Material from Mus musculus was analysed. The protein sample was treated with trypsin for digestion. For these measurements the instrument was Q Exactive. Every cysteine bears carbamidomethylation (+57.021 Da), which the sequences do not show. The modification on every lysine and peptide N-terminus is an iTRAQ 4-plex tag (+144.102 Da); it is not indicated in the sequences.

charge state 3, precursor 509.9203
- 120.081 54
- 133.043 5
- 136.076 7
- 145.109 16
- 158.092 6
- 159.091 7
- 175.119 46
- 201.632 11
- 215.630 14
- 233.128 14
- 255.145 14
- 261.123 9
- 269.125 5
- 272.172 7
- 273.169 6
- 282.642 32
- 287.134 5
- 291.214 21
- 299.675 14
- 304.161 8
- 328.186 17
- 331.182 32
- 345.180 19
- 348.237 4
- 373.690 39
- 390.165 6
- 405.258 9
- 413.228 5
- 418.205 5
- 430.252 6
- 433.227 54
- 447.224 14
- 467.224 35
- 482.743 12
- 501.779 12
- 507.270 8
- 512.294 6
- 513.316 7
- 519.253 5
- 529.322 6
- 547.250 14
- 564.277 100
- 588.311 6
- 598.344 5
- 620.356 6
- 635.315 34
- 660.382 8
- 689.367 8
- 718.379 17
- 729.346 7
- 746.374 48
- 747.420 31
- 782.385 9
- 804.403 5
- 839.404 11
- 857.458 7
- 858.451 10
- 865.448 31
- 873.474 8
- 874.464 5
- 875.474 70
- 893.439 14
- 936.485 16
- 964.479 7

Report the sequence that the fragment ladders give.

The precursor at m/z 509.9203 with charge 3+ has a neutral mass of 1526.739 Da.

Reading the y ions from the C-terminus, with water plus a proton (19.018) as the start:
y1 175.119: +156.101 = R
y2 304.161: +129.042 = E
y3 467.224: +163.063 = Y
y4 564.277: +97.053 = P
y5 635.315: +71.038 = A
y6 782.385: +147.070 = F
y7 839.404: +57.019 = G
Last y ion to MH+: 688.34 = a gap (residues unknown)

b series, read from the N-terminus, starting from a proton (1.007):
b2 430.252: +429.245 = a gap (could be E + R, or V + W, after taking off the terminal +144.10, in either order)
b3 529.322: +99.070 = V
b5 746.374: +217.052 = a gap (could be C(+57.02) + G, in either order)
b6 893.439: +147.065 = F
b7 964.479: +71.040 = A

Joining the ladders at b 529.322 and y 839.404: 160.03 = C(+57.02)

Reading, N- to C-terminus: (429.245 Da)VCGFAPYER (unresolved stretches are given as masses).

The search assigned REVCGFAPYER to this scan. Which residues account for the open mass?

[iTRAQ4plex]-RE accounts for the 429.245 gap (calc. 429.246).
Total: 1526.742 Da calculated, 1526.739 Da from the precursor.

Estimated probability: 99%
Assigned peaks: y4 at 564.277, imm(F) at 120.081, b5 at 746.374, y1 at 175.119, b5 2+ at 373.690, y3 at 467.224, y5 at 635.315, y4 2+ at 282.642, a6 at 865.448, b4 2+ at 345.180, a5 at 718.379, whole tag at 145.109, a7 at 936.485, b2 2+ at 215.630, y4-NH3 at 547.250, int PY-CO at 233.128, b6 2+ at 447.224, b6 at 893.439, b7 2+ at 482.743, y7 at 839.404, y6 at 782.385, int PY at 261.123, y2 at 304.161, b7 at 964.479, imm(Y) at 136.076, b5-NH3 at 729.346, y1-NH3 at 158.092, b3-NH3 at 512.294, b2 at 430.252, int PYE at 390.165, b3 at 529.322, b2-NH3 at 413.228, imm(C(cam)) at 133.043, y2-NH3 at 287.134